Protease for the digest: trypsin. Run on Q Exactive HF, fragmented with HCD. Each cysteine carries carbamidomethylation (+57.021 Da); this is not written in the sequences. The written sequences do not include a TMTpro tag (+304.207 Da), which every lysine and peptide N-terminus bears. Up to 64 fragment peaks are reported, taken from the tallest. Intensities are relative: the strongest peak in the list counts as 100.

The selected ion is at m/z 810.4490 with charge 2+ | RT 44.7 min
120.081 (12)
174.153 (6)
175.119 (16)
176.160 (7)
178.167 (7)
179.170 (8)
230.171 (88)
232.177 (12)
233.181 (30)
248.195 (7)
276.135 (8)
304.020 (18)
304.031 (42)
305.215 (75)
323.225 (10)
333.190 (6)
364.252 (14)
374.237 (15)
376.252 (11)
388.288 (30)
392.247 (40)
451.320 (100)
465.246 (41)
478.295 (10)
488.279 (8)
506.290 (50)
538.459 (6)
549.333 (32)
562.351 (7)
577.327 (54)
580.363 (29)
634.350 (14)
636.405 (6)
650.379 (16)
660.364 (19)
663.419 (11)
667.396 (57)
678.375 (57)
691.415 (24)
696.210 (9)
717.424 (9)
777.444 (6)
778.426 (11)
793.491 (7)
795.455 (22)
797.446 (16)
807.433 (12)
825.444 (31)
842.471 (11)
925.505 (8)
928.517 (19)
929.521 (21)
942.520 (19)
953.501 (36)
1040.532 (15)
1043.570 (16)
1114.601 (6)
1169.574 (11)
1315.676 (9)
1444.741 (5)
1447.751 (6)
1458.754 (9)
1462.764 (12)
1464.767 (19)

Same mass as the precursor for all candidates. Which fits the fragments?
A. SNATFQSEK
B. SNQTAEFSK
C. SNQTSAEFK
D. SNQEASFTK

Choose A, SNATFQSEK.

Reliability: very high
Peak assignments: 451.320 is y1+, 305.215 is whole tag, 678.375 is b4+, 667.396 is y3+, 577.327 is b3+, 506.290 is b2+, 392.247 is b1+, 953.501 is b6+, 549.333 is a3+, 825.444 is b5+, 580.363 is y2+, 795.455 is y4+, 942.520 is y5+, 660.364 is b4-H2O+, 797.446 is a5+, 1043.570 is y6+, 650.379 is a4+, 1040.532 is b7+, 364.252 is a1+, 120.081 is F immonium, 807.433 is b5-H2O+, 1169.574 is b8+, 778.426 is y4-NH3+, 478.295 is a2+, 925.505 is a6+, 276.135 is int(FQ), 488.279 is b2-H2O+, 562.351 is y2-H2O+, 777.444 is y4-H2O+, 1114.601 is y7+